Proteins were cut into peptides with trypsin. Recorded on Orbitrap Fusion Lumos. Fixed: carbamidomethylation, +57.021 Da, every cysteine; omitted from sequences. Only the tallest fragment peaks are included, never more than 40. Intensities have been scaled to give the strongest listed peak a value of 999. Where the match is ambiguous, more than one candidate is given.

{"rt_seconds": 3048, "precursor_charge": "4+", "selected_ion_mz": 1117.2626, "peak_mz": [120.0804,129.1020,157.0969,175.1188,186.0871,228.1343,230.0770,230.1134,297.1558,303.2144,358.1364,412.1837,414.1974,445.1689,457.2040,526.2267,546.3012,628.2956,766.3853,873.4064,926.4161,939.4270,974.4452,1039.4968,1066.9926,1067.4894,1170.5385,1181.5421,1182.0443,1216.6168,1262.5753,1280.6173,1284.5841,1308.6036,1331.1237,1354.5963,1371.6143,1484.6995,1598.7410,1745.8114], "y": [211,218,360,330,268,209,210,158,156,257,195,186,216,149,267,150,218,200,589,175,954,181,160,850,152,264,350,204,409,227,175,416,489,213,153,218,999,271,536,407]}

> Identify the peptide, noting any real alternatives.
VGANDSPTSQVDNDNKYWITQGQAMFNLSNMLCGYNEKR
Confidence: 0.99

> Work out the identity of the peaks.
120.08 (imm(F)); 129.10 (a2); 157.10 (b2); 175.12 (y1); 186.09 (internal AN); 228.13 (b3); 230.08 (internal ND); 230.11 (internal TQ); 303.21 (y2); 358.14 (internal GAND); 414.20 (internal PTSQ); 457.20 (b5); 526.23 (b6-H2O); 546.30 (y4); 628.30 (internal PTSQVD); 766.39 (y6); 873.41 (y14(2+)); 926.42 (y7); 974.45 (y16(2+)); 1039.50 (y8); 1066.99 (y18(2+)); 1067.49 (y18(2+) 13C); 1170.54 (y9); 1181.54 (y20(2+)); 1182.04 (y20(2+) 13C); 1284.58 (y10); 1331.12 (y22(2+)); 1354.60 (y11-NH3); 1371.61 (y11); 1484.70 (y12); 1598.74 (y13); 1745.81 (y14)